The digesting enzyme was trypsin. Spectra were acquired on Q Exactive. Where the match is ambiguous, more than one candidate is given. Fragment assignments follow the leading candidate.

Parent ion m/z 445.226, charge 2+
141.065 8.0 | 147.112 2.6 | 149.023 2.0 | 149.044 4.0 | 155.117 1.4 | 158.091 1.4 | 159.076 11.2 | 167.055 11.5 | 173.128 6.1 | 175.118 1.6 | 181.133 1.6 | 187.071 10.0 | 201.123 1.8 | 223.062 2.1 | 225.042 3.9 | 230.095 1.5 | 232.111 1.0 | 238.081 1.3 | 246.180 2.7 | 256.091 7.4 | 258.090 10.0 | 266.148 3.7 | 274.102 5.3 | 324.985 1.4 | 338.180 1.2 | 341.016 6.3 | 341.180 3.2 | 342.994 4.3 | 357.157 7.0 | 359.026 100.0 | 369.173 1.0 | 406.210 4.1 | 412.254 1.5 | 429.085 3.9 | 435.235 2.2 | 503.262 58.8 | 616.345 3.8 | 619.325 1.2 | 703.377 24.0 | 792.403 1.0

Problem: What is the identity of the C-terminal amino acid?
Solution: K, that is, lysine.

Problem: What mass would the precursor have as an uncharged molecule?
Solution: 888.437 Da, i.e. (m/z − 1.00728) × 2.

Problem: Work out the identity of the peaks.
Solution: 147.112 y1 | 246.180 y2 | 406.210 y3 | 503.262 y4 | 616.345 y5 | 703.377 y6 | 187.071 b2 | 274.102 b3 | 256.091 b3-18 | 369.173 b4-18 | 159.076 a2 | 173.128 internal SL-28 | 201.123 internal SL | 230.095 internal PC[Carbamidomethyl]-28 | 258.090 internal PC[Carbamidomethyl] | 357.157 internal PC[Carbamidomethyl]V

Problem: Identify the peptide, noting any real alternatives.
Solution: {"GESLPC[Carbamidomethyl]VK": "99%"}

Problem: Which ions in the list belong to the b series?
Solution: b2 and b3.

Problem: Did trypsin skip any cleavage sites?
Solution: No site was missed.

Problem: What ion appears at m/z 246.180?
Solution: m/z 246.180 is identified as y2, representing the last 2 residues (VK), charge 1+.